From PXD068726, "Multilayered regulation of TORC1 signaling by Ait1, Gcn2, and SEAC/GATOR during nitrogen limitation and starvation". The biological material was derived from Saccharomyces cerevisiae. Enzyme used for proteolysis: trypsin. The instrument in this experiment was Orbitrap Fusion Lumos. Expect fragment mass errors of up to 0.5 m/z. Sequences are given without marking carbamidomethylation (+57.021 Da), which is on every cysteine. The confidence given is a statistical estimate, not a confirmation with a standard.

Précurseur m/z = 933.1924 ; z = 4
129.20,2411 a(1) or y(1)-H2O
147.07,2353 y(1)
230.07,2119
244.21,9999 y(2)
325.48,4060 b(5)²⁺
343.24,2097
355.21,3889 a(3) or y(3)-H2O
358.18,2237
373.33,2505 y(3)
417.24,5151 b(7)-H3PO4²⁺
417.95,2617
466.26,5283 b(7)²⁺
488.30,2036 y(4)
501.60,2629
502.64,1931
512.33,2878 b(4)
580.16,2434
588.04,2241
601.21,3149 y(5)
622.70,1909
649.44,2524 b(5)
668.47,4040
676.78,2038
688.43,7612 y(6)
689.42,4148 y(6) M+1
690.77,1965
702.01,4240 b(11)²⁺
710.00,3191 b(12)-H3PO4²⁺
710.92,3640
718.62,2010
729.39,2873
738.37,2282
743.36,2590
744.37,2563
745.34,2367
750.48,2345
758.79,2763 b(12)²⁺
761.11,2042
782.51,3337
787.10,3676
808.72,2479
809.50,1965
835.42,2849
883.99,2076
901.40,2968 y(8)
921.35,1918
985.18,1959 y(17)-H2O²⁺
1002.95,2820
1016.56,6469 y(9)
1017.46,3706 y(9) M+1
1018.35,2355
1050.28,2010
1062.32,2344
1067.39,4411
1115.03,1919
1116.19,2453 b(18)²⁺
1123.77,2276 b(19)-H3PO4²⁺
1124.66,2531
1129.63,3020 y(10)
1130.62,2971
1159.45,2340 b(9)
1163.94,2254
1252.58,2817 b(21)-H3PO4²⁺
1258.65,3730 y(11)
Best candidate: RIIEHS[+79.9663]DVENENVKDNEELQEIDNVSLDEPK
Confidence in the match: confident, 99%
Formula: C152H246N43O64P
Bonds covered: 17 of 30
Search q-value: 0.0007
Organism: Saccharomyces cerevisiae